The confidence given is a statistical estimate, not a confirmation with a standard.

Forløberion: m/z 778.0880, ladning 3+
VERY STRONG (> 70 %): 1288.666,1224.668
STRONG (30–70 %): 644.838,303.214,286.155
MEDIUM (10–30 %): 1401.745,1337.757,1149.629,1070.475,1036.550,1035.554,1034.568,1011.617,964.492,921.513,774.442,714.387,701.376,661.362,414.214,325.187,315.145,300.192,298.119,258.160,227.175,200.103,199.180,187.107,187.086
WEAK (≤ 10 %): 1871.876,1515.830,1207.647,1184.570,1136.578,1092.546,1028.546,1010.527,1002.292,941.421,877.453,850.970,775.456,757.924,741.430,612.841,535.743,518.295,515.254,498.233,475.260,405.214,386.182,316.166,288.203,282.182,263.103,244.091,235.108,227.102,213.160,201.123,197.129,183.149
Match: VWQAFSVLLPVQSVGVM(ox)GDKR
Estimated confidence: high, 99%
Mods: oxidation on M17 | Elemental formula: C106H170N28O29S | Mass error: +0.5 ppm | Matched intensity: 57% | Backbone bonds with an ion: 11 of 20 | Protein: GMP synthase [glutamine-hydrolyzing] (guaA, Q8KFZ5)
Identified fragments: 258.160 -> a(2), 282.182 -> internal SVL-H2O, 286.155 -> b(2), 300.192 -> internal SVL, 303.214 -> y(2), 325.187 -> internal PVQ, 386.182 -> internal WQA, 405.214 -> internal AFSV, 414.214 -> b(3), 475.260 -> y(4), 612.841 -> y(12)-CH4SO^2, 644.838 -> y(12)^2, 701.376 -> y(13)^2, 714.387 -> y(7)-CH4SO, 757.924 -> y(14)^2, 850.970 -> y(16)^2, 877.453 -> y(8), 964.492 -> y(9), 1028.546 -> y(10)-CH4SO, 1092.546 -> y(10), 1224.668 -> y(12)-CH4SO, 1288.666 -> y(12), 1337.757 -> y(13)-CH4SO, 1401.745 -> y(13)
Probable co-eluting peptide: IQRDPSDEELLDFLNATSLR (3+), giving 288.203 -> y(2), 661.362 -> y(6), 774.442 -> y(7), 921.513 -> y(8), 1070.475 -> b(9), 1149.629 -> y(10)

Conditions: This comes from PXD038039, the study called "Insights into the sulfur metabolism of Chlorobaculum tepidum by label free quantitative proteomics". This one is from Chlorobaculum tepidum TLS. Experimental condition: material: whole cell lysate; time: 20 hours post incubation. The enzyme used for digestion was trypsin. Fragmentation: HCD.